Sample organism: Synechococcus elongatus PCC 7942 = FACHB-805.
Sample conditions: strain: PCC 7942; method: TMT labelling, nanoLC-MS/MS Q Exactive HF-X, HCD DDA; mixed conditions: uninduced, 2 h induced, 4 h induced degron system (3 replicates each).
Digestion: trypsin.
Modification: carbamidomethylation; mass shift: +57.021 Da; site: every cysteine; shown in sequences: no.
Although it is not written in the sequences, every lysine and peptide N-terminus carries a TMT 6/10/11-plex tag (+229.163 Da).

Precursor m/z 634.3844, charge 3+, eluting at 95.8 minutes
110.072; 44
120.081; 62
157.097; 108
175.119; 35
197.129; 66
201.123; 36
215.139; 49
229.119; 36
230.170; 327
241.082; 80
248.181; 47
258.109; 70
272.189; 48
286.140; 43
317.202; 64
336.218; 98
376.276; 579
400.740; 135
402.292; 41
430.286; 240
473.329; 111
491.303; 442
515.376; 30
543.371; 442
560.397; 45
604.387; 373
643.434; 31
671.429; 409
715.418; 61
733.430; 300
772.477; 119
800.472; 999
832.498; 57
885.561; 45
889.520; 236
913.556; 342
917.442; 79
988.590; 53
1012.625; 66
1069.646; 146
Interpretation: SLLQELVGVELDK (confidence 0.99)
Mods: only the fixed ones
Molecular formula: C80[13C]8H151N17[15N]2O26
Theoretical neutral mass: 1900.1287 Da
Precursor mass error: +1.4 ppm
Backbone bonds with an ion: 12 of 12
Protein match: 3'-5' exonuclease (Synpcc7942_0678, Q31QF9)
Protein positions: 127-139
Taxon: Synechococcus elongatus
Annotation: int. VG = 157.097, int. VE-28 = 201.123, int. VE = 229.119, cleaved tag = 230.170, int. QE = 258.109, int. GVE = 286.140, b(1) = 317.202, y(1) = 376.276, a(2) = 402.292, b(2) = 430.286, y(2) = 491.303, a(3) = 515.376, b(3) = 543.371, y(3) = 604.387, a(4) = 643.434, b(4) = 671.429, y(4)-18 = 715.418, y(4) = 733.430, a(5) = 772.477, b(5) = 800.472, y(5) = 832.498, a(6) = 885.561, y(6) = 889.520, b(6) = 913.556, y(7) = 988.590, b(7) = 1012.625, b(8) = 1069.646